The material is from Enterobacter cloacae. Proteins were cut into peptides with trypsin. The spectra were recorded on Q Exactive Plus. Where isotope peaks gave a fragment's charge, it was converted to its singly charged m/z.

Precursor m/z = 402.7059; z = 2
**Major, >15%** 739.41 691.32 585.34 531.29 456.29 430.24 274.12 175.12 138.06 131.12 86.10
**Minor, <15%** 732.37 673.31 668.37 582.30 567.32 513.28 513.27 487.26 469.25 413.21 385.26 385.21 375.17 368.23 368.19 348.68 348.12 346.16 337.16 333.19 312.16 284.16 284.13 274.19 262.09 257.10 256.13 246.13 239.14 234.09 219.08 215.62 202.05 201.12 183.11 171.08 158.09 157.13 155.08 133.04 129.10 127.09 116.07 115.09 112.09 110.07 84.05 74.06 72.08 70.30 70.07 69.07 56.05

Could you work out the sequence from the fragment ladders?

The precursor ion (m/z 402.7059, charge 2+) has a neutral mass of 803.397 Da.

y series, read from the C-terminus, starting from water plus a proton (19.018):
y1 175.12: +156.10 = R
y3 333.19: +158.07 = perhaps A + S, or G + T (order unknown)
y4 430.24: +97.05 = P
y5 531.29: +101.05 = T
y6 691.32: +160.03 = C(+57.02)
Taking the last y ion from MH+ leaves 113.08 = L/I

b ladder, read from the N-terminal end, beginning with a proton (1.007):
b2 274.12: +273.11 = perhaps C(+57.02) + L/I, or S + W (order unknown)
b3 375.17: +101.05 = T

These steps get as far as LC(cam)TP{158.07}R, leaving the gaps open. L is written for L/I.

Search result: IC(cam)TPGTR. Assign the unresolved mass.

Gap 158.07 -> GT (158.069)
Peptide mass: 803.396 Da (calculated).

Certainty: 0.99
What each peak is:
  175.12 y1
  333.19 y3
  430.24 y4
  215.62 y4++
  531.29 y5
  691.32 y6
  346.16 y6++
  274.12 b2
  375.17 b3
  158.09 y1-NH3
  413.21 y4-NH3
  513.28 y5-H2O
  673.31 y6-H2O
  337.16 y6-H2O++
  246.13 a2
  127.09 PG-CO internal
  155.08 PG internal
  234.09 C(cam)T-CO internal
  256.13 TPG internal
  262.09 C(cam)T internal
  70.07 immonium P
  74.06 immonium T
  86.10 immonium L/I
  112.09 immonium R-NH3
  133.04 immonium C(cam)